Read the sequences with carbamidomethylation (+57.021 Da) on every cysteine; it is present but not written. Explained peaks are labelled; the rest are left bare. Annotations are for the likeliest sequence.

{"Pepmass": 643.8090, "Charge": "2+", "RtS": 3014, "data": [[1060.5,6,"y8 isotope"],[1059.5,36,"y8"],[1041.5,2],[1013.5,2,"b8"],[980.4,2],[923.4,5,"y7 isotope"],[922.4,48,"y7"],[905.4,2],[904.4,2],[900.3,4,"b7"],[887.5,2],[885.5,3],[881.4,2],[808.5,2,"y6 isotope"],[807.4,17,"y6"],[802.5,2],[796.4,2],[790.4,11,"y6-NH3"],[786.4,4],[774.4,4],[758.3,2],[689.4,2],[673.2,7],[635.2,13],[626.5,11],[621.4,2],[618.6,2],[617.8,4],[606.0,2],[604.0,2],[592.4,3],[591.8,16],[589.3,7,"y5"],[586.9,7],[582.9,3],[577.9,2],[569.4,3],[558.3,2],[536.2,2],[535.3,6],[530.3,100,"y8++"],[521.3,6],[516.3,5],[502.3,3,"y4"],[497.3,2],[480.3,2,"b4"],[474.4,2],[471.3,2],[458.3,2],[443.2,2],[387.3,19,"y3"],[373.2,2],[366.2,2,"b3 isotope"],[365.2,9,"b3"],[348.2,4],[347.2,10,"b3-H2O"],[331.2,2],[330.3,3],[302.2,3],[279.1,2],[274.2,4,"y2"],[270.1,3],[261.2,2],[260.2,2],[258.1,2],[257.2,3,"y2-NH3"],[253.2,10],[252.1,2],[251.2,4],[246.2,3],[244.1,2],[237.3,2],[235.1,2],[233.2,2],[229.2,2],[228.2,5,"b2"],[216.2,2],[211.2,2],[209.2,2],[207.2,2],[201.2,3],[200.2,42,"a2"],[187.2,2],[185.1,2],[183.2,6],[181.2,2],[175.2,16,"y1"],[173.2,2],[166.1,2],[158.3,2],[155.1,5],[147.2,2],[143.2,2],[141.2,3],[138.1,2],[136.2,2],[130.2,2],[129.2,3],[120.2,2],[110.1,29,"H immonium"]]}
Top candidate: NIHDW(+31.99)SDLVR
P(correct): 90%
Chemical formula: C55H83N17O19; Calculated monoisotopic mass: 1285.6051 Da; Error: -1.3 ppm

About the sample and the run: Recorded for this sample: organism: Salmonella enterica serovar Typhimurium; material: cells; medium: M9CA medium with glucose. The enzyme used for digestion was trypsin. Source instrument: Orbitrap Fusion Lumos. MS2 resolution: low (0.5 m/z tolerance).